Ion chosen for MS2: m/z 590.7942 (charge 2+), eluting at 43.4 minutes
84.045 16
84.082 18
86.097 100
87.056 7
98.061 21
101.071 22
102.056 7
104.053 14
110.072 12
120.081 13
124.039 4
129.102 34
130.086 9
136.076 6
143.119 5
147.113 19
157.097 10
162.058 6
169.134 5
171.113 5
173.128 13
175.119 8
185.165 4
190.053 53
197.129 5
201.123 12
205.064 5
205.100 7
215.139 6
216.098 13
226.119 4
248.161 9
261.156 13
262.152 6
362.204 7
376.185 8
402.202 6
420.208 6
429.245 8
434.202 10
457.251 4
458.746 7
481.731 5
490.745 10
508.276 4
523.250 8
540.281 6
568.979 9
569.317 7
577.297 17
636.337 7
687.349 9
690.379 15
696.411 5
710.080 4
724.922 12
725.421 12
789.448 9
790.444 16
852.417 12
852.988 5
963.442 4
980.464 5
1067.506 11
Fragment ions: 84.045 is immonium E-H2O, 84.082 is immonium K-NH3, 86.097 is immonium L/I, 87.056 is immonium N, 101.071 is immonium Q, 102.056 is immonium E, 120.081 is immonium F, 129.102 is y1-H2O, 130.086 is y1-NH3, 147.113 is y1, 173.128 is a2, 201.123 is b2, 261.156 is y2, 376.185 is y3, 481.731 is y8-H2O^2+, 490.745 is y8^2+, 523.250 is y4, 636.337 is y5, 852.417 is y7, 963.442 is y8-NH3, 980.464 is y8, 1067.506 is y9
Top candidate: ISQSELFDNK
Estimated confidence: high, 99%
Close rivals: none
Modifications: none; Calculated mass: 1179.5772 Da; Precursor mass error: -2.8 ppm; Cleavages seen: 8 of 9; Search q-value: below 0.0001; Protein: Disks large-associated protein 5 (DLGAP5, Q15398); Protein positions: 786-795; Observed mass: 1179.574 Da

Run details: Species: Homo sapiens. Conditions of this sample: strain: HEK293; material: cell lysate; extract: GFP-Trap affinity pull-down. The peptides result from digestion with trypsin. Spectra were acquired by HCD fragmentation; the instrument was Q Exactive HF-X.